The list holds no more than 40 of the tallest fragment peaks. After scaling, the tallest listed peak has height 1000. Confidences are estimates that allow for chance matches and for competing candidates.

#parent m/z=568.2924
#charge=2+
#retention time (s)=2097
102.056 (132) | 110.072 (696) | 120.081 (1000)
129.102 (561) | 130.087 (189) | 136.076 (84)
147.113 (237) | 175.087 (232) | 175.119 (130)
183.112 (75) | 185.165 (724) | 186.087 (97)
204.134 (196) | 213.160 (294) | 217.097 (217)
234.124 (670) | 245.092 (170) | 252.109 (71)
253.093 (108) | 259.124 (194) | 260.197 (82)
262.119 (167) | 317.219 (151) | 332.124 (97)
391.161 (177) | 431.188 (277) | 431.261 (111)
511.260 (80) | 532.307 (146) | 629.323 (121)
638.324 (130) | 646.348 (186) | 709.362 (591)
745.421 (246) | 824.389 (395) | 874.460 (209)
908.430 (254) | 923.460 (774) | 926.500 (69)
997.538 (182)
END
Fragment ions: y1 +K 147.113, y2 +G 204.134, y3 +L 317.219, y4 +N 431.261, y5 +T 532.307, y6 +N 646.348, y7 +V 745.421, y8 +E 874.460, b2 +NF 262.119, b3 +E 391.161, y1-H2O 129.102, y1-NH3 130.087, y6-NH3 629.323, b2-NH3 245.092, a2 234.124, imm(E) 102.056, imm(F) 120.081
Likeliest peptide: NFEVNTNLGK, 99%
Modifications: none
Molecular formula: C49H78N14O17
Calculated mass: 1134.5669 Da
Mass error: +2.9 ppm
Observed mass: 1134.570 Da
Order not fixed by the main ion series: N1-F2
Likely also present: IVVDASYNVR [z=2] - y1 175.119, b2 213.160, y5 638.324, y6 709.362, y7 824.389, y8 923.460

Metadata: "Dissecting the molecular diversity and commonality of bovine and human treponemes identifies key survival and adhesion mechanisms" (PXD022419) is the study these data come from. Recorded for this sample: organism: Treponema pedis; material: cell pellet. Enzyme: trypsin. Recorded on Q Exactive.